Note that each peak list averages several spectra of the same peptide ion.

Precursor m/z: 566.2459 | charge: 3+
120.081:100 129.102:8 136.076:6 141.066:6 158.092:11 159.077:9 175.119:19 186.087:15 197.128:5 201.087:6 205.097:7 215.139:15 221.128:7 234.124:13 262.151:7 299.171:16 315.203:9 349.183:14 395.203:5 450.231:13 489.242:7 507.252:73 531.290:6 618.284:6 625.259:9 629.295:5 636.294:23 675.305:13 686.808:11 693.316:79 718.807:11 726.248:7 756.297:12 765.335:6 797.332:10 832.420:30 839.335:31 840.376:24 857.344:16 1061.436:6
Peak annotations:
120.081 → imm F
141.066 → int. GT-H2O
158.092 → y1-NH3
159.077 → int. GT
175.119 → y1
205.097 → int. FG
262.151 → y2
349.183 → y3
395.203 → b4
450.231 → y4
489.242 → y5-H2O
507.252 → y5
618.284 → y6-H2O
625.259 → b6
636.294 → y6
675.305 → y7-H2O
693.316 → y7
756.297 → b7
839.335 → b8-H2O
857.344 → b8
1061.436 → b10
Candidates: {"LGSHN(+0.98)DMTFGEGTSSR": 0.99}
Modified residues: deamidation on N5
Molecular formula: C68H105N21O28S
Intensity explained: 69%
Bond coverage: 11 of 15
Order taken from the database: L1-H4, N5-D6

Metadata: The origin of the sample is Escherichia coli. Frag. method: HCD.